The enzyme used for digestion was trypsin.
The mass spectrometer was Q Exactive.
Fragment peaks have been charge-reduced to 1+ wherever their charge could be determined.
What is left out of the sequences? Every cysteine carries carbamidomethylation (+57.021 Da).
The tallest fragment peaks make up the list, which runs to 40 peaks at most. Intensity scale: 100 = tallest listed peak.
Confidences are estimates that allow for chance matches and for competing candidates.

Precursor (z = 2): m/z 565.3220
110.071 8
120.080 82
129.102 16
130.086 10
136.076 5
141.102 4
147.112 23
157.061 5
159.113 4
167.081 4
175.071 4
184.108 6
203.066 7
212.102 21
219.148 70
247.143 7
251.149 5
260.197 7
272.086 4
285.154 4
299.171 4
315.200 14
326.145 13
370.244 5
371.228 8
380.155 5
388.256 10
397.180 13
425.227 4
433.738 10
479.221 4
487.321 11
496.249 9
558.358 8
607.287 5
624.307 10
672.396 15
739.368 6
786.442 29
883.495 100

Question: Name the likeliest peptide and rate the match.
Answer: FVPNNAVQIK, probability 99%

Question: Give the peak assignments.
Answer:
147.112	y1
260.197	y2
388.256	y3
487.321	y4
558.358	y5
672.396	y6
786.442	y7
883.495	y8
247.143	b2
129.102	y1-H2O
130.086	y1-NH3
370.244	y3-H2O
371.228	y3-NH3
433.738	y8-NH3^2+
219.148	a2
184.108	internal PN-CO
212.102	internal PN
285.154	internal NAV
299.171	internal AVQ
326.145	internal PNN
397.180	internal PNNA
496.249	internal PNNAV
624.307	internal PNNAVQ
120.080	immonium F

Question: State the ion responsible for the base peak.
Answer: What appears at m/z 883.495 is y8, namely the last 8 residues (PNNAVQIK), charge 1+.

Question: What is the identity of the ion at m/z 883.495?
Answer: m/z 883.495 is y8: the last 8 residues (PNNAVQIK), charge 1+.

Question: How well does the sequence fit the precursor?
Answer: The m/z calculates to 565.3218, so the error is +0.3 ppm.